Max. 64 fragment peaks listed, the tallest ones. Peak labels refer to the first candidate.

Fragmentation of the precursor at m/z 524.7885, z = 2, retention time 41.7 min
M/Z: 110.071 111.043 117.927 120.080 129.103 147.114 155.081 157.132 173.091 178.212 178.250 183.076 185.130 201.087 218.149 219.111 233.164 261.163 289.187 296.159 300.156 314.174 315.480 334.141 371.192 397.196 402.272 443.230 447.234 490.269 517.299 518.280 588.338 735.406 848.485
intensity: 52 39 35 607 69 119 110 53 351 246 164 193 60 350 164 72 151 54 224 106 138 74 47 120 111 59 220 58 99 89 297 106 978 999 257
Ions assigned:
imm F: 120.080
y1-H2O: 129.103
y1: 147.114
internal AL-CO: 157.132
a2: 173.091
b2-H2O: 183.076
internal AL: 185.130
b2: 201.087
y2: 218.149
internal FA: 219.111
y3: 289.187
b3-H2O: 296.159
internal ADL: 300.156
b3: 314.174
internal FAD: 334.141
internal ADLA: 371.192
y4: 402.272
b4-H2O: 443.230
y5: 517.299
y6: 588.338
y7: 735.406
y8: 848.485
Hits:
* EALFADLAAK - 0.99
Elemental formula: C48H77N11O15 | Calculated monoisotopic mass: 1047.5601 Da | Bond coverage: 8 of 9 | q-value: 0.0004 | Protein: Uncharacterized protein (I4F81_006970, A0ACC3C2P7) | Residues: 87-96 | Neutral mass: 1047.562 Da

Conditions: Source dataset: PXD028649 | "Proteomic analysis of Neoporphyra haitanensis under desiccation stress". This sample is of Pyropia haitanensis origin. The study asks how the intertidal red alga Neoporphyra haitanensis responds at the protein level to desiccation and rehydration cycling. Thalli were air-dried to set relative water contents and then rehydrated. These runs compare fully hydrated thalli with thalli dried to 5% relative water content, using label-free proteomics. Recorded for this sample: material: thalli; treatment: desiccation to 5% relative water content. The digest was prepared with trypsin. Run on Orbitrap Fusion Lumos, fragmented with HCD.